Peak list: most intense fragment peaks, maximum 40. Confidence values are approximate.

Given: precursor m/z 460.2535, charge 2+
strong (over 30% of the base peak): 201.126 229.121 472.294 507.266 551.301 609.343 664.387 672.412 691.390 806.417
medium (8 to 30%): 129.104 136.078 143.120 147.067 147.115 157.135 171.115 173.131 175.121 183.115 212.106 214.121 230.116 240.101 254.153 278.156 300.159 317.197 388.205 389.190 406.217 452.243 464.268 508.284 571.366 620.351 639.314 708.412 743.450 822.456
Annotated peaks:
147.12  y1 +K
278.16  y2 +M
406.22  y3 +Q
507.27  y4 +T
620.35  y5 +L
691.39  y6 +A
806.42  y7 +D
229.12  b2 +ID
300.16  b3 +A
129.10  y1-H2O
388.21  y3-H2O
389.19  y3-NH3
201.13  a2
212.11  internal TQ-H2O
230.12  internal TQ
Hits:
  IDALTQMK: confident
Elemental formula: C39H70N10O13S | Theoretical neutral mass: 918.4845 Da | Precursor error: +8.7 ppm | Matched intensity: 52% | Protein match: Tektin-2 (TEKT2, Q9UIF3) | Residues: 89-96 | Species: Homo sapiens | Residues the ladder does not order: none

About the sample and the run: Organism of origin: Homo sapiens. How were the ions fragmented? By HCD.